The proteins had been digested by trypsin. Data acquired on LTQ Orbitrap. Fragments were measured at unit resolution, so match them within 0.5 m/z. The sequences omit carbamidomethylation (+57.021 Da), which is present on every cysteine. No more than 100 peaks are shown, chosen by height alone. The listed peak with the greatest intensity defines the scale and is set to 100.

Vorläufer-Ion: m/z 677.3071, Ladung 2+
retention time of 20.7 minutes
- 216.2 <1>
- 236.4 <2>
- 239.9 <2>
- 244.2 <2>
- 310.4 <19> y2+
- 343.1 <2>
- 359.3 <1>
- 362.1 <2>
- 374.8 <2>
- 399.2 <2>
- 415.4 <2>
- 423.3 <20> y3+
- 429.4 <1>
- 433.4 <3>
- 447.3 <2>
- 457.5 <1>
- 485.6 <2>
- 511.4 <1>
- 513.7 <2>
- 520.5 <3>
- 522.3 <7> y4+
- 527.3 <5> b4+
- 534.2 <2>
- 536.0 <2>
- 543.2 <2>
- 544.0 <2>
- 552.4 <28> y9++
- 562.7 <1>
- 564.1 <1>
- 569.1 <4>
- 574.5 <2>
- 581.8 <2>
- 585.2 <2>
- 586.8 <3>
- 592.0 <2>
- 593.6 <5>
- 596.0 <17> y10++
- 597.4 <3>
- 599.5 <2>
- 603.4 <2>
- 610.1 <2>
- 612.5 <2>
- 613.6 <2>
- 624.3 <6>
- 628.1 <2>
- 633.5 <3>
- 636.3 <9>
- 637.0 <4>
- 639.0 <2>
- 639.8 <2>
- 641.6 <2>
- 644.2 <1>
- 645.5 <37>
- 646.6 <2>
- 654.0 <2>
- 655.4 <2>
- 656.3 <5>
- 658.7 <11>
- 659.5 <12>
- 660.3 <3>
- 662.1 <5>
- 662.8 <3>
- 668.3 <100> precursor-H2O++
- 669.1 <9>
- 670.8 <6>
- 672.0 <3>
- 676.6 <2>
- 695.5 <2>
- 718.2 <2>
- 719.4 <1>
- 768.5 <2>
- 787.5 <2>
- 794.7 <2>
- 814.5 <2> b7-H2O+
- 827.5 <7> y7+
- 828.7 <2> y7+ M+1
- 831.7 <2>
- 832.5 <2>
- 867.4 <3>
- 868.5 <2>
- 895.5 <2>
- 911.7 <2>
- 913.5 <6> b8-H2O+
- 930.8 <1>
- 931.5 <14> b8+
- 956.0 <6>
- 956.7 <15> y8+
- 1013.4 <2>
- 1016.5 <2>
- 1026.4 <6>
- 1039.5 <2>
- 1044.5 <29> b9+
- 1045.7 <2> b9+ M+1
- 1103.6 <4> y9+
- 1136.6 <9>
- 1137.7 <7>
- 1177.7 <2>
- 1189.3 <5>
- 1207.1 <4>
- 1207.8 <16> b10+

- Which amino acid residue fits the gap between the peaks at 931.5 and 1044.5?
  They sit 113.0 apart, and that matches leucine or isoleucine (L/I) (residue mass 113.1).

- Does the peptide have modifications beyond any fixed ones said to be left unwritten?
  Yes. Modification entry: oxidation on M3.

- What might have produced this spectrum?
  YSM[Oxidation]EMSSVIYK (99%)